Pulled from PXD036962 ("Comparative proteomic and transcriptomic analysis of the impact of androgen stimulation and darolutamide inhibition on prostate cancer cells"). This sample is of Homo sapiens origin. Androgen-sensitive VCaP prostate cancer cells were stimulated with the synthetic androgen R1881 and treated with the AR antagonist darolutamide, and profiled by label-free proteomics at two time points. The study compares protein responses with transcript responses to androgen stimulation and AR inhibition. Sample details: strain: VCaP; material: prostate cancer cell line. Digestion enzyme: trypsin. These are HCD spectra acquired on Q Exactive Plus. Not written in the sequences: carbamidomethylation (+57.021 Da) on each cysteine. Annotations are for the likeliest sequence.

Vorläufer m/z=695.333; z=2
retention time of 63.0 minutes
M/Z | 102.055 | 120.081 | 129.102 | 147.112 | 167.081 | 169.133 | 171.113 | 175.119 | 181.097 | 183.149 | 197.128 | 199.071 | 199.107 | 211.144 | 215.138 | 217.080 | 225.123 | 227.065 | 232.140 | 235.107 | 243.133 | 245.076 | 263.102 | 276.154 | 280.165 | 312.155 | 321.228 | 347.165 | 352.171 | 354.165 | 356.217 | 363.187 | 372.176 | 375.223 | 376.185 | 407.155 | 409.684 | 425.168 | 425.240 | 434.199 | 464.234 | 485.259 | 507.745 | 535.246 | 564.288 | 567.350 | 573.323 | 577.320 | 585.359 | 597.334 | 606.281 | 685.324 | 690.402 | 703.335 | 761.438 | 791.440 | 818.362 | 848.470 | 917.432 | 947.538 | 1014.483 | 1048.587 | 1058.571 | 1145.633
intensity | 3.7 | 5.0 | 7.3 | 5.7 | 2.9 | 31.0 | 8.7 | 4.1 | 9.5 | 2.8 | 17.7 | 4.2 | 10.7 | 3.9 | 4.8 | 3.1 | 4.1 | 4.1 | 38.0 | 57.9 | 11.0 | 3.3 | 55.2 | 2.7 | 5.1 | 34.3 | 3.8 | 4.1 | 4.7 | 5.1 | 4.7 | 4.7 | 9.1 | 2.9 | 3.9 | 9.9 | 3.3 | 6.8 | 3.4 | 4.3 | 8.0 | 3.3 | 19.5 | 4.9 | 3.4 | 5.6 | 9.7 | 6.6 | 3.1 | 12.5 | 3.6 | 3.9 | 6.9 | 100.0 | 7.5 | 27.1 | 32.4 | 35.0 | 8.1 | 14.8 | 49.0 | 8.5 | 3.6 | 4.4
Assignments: 120.081 imm. F, 169.133 internal PV-CO, 175.119 y1, 183.149 internal LP-CO, 197.128 internal PV, 211.144 internal LP, 232.140 y2, 235.107 a2, 263.102 b2, 312.155 internal PVD, 347.165 y3, 352.171 y7^2, 376.185 b3, 409.684 y8^2, 425.240 internal LPVD, 434.199 y4, 507.745 y10^2, 535.246 y5, 564.288 y11^2, 606.281 y6, 685.324 y7-H2O, 703.335 y7, 818.362 y8, 917.432 y9, 1014.483 y10
Suggested sequence: DFLPVDPATSN[Deamidated]GR, probability 99%
Modified residues: deamidation on N11 | Calculated monoisotopic mass: 1388.6572 Da | Intensity explained: 63% | Backbone bonds with an ion: 11 of 12 | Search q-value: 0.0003 | Protein: Receptor-type tyrosine-protein phosphatase F (PTPRF, P10586) | Residues: 171-183 | Residues whose order the peaks leave open: D1-F2